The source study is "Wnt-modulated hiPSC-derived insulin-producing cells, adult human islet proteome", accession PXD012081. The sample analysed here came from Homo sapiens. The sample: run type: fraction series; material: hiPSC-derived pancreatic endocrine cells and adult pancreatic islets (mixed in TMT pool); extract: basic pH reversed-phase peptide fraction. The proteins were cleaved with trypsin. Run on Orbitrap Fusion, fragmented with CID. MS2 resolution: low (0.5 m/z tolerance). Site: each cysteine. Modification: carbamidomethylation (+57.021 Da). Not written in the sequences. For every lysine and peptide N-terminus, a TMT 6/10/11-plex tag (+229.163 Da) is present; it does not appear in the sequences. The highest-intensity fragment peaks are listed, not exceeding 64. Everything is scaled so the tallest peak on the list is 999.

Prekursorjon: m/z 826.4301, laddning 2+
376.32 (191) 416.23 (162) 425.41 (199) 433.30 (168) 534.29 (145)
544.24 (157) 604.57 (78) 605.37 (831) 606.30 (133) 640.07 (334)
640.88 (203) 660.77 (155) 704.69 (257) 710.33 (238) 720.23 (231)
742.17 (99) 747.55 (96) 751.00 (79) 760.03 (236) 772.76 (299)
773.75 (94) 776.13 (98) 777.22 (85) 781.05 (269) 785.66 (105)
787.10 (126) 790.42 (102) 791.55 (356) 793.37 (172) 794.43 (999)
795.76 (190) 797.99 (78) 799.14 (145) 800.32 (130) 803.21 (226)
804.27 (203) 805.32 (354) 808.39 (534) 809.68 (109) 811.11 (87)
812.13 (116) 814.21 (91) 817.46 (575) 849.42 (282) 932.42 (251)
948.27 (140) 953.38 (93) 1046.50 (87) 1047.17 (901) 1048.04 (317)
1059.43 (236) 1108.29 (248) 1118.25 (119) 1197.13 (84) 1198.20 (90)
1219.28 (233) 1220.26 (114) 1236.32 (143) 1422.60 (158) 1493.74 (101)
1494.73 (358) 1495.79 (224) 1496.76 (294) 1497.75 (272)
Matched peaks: y1 = 376.32, y2 = 433.30, y3 = 534.29, y4 = 605.37, y5 = 720.23, y6 = 849.42, y6²⁺ = 425.41, y7 = 948.27, y8 = 1108.29, y9 = 1236.32, b2 = 544.24, b4 = 803.21, b5 = 932.42, b6 = 1047.17, b7 = 1118.25, b8 = 1219.28, parent-H2O²⁺ = 817.46, y4+i = 606.30, b6+i = 1048.04, b8+i = 1220.26
Top candidate: WQCVEDATGK, 99%
Formula: C66[13C]8H116N16[15N]2O22S; Theoretical neutral mass: 1650.8441 Da; Intensity explained: 39%; Cleavages seen: 9 of 9